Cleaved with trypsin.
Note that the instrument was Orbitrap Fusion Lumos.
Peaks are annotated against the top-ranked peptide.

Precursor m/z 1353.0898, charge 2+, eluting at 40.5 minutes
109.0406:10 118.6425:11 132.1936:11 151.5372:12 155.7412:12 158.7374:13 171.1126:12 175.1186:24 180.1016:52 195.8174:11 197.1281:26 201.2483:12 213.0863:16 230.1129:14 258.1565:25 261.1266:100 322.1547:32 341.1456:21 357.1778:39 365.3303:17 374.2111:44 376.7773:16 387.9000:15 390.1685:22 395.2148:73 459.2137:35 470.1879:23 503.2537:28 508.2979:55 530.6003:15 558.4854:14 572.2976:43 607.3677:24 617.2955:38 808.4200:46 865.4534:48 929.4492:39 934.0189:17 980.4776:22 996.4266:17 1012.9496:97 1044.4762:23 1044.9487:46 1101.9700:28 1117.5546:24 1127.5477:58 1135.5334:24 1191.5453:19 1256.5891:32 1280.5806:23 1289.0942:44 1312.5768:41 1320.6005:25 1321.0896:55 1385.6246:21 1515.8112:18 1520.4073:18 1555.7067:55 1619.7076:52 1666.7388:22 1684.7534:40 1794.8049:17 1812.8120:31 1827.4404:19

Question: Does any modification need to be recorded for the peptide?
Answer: Yes, the peptide carries oxidation on M2 and oxidation on M21.

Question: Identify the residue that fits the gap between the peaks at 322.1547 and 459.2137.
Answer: The separation is 137.0590, consistent with histidine (H) at residue mass 137.0589.

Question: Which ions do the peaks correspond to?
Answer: 175.12 (y1); 322.15 (y2); 459.21 (y3); 572.30 (y4); 929.45 (y7); 1044.48 (y8); 1191.55 (y9); 1619.71 (y13); 996.43 (y16++); 1044.95 (y17++); 1101.97 (y18++); 261.13 (b2); 374.21 (b3); 503.25 (b4); 617.30 (b5); 258.16 (y2-CH4SO); 395.21 (y3-CH4SO); 508.30 (y4-CH4SO); 607.37 (y5-CH4SO); 865.45 (y7-CH4SO); 980.48 (y8-CH4SO); 1127.55 (y9-CH4SO); 1256.59 (y10-CH4SO); 1555.71 (y13-CH4SO); 1684.75 (y14-CH4SO); 1812.81 (y15-CH4SO); 1012.95 (y17-CH4SO++); 197.13 (b2-CH4SO); 1321.09 (precursor-CH4SO++); 341.15 (int. ENP); 357.18 (int. LEN); 390.17 (int. M[+15.9949]LE); 470.19 (int. PDQE)

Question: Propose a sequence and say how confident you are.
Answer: {"IM[+15.9949]LENPDQEGNQEFDEEVLHM[+15.9949]R": "confident"}

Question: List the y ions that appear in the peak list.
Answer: y1, y2, y3, y4, y7, y8, y9, y13, y16, y17 and y18.

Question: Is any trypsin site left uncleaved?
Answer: No missed cleavages.